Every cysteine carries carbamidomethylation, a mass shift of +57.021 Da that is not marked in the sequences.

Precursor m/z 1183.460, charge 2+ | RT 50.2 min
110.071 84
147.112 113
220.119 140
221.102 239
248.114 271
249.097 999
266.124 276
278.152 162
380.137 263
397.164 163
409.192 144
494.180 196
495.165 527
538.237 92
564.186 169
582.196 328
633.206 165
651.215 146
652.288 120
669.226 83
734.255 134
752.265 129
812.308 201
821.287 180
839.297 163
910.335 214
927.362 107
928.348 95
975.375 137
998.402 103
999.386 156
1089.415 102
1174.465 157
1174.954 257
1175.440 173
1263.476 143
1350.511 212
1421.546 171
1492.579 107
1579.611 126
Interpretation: QHMDSSTSAASSSNYCNQ(+0.98)MMK
Confidence in the match: weak, 60%
Alternatives: QHMDSSTSAASSSNYCN(+0.98)QMMK - weak, 40%
Observed mass: 2364.905 Da
Matched peaks, assuming the first: {"110.071": "Imm-H", "147.112": "y(1)", "248.114": "b(2)-H2O", "249.097": "b(2)-NH3", "266.124": "b(2)", "278.152": "y(2)", "380.137": "b(3)-NH3", "397.164": "b(3)", "409.192": "y(3)", "494.180": "b(4)-H2O", "495.165": "b(4)-NH3", "538.237": "y(4)", "582.196": "b(5)-NH3", "669.226": "b(6)-NH3", "812.308": "y(6)", "927.362": "b(9)-H2O", "928.348": "b(9)-NH3", "975.375": "y(7)", "998.402": "b(10)-H2O", "999.386": "b(10)-NH3", "1089.415": "y(8)", "1174.954": "parent-NH3^2+", "1263.476": "y(10)", "1350.511": "y(11)", "1421.546": "y(12)", "1492.579": "y(13)", "1579.611": "y(14)"}

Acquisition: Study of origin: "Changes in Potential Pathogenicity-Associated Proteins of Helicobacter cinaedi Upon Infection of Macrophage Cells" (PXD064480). The sample under study is from Helicobacter cinaedi CCUG 18818 = ATCC BAA-847. Recorded for this sample: strain: ATCC BAA-847. Digestion of the proteins employed trypsin. Spectra from Q Exactive HF.